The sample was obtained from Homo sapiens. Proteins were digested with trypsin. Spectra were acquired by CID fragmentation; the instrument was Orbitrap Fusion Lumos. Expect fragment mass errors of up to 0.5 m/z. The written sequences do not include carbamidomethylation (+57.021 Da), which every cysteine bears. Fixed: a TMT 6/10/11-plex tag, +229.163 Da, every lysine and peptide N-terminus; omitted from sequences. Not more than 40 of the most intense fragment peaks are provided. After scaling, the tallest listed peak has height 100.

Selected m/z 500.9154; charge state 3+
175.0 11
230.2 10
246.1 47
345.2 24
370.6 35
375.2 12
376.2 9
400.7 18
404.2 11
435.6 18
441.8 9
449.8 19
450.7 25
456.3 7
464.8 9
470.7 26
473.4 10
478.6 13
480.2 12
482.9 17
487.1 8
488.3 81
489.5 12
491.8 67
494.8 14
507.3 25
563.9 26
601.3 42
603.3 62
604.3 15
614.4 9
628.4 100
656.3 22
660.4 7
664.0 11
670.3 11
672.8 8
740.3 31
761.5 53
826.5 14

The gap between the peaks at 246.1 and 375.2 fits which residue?
Gap 129.1: glutamate (E), residue mass 129.0.

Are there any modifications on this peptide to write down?
No.

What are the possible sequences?
EEICHDLEAR
Chance of being right: 0.99

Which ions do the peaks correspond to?
175.0 -> y1, 246.1 -> y2, 370.6 -> y6(2+), 375.2 -> y3, 441.8 -> y7-H2O(2+), 449.8 -> b5(2+), 450.7 -> y7(2+), 488.3 -> y4 or b2, 507.3 -> y8(2+) or b6(2+), 563.9 -> b7(2+), 601.3 -> b3, 603.3 -> y5, 604.3 -> y5+i, 628.4 -> b8(2+), 664.0 -> b9(2+), 740.3 -> y6